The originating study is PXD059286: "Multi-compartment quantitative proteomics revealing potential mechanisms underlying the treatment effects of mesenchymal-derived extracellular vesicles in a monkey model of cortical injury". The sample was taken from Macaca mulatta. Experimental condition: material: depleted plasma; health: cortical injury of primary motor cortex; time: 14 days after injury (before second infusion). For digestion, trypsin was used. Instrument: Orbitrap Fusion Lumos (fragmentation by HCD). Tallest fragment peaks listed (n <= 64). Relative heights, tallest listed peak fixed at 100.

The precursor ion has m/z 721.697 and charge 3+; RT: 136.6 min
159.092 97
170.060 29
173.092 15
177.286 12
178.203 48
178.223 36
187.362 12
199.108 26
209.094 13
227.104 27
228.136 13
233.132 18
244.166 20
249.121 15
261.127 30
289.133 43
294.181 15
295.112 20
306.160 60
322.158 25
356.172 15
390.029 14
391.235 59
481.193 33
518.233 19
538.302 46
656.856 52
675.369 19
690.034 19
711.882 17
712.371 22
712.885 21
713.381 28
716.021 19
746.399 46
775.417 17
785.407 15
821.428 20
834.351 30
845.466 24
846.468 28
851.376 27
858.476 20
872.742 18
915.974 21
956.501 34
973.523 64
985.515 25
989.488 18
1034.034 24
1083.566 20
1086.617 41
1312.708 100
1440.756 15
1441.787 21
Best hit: WFM[Oxidation]LEQPEIQVAHFPFK
Chance of being right: 99%
Mods: oxidation on M3; Molecular formula: C105H147N23O25S; Intensity explained: 62%; Backbone bonds with an ion: 12 of 16; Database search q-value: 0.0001; Neutral mass: 2162.069 Da
Interpreted peaks: 1312.708 y11; 159.092 W immonium; 973.523 y8; 306.160 a2; 391.235 y3; 656.856 y11²⁺; 746.399 y6; 538.302 y4; 1086.617 y9; 956.501 y8-NH3; 481.193 b3; 261.127 internal M[Oxidation]L; 834.351 b6-NH3; 851.376 b6; 227.104 internal PE; 199.108 internal PE-CO; 845.466 y7; 712.371 y12-NH3²⁺; 295.112 internal FM[Oxidation]; 716.021 precursor-NH3³⁺; 675.369 y5; 233.132 internal M[Oxidation]L-CO; 711.882 y12-H2O²⁺; 785.407 y13²⁺; 1440.756 y12; 294.181 y2; 356.172 internal AHF; 228.136 internal QV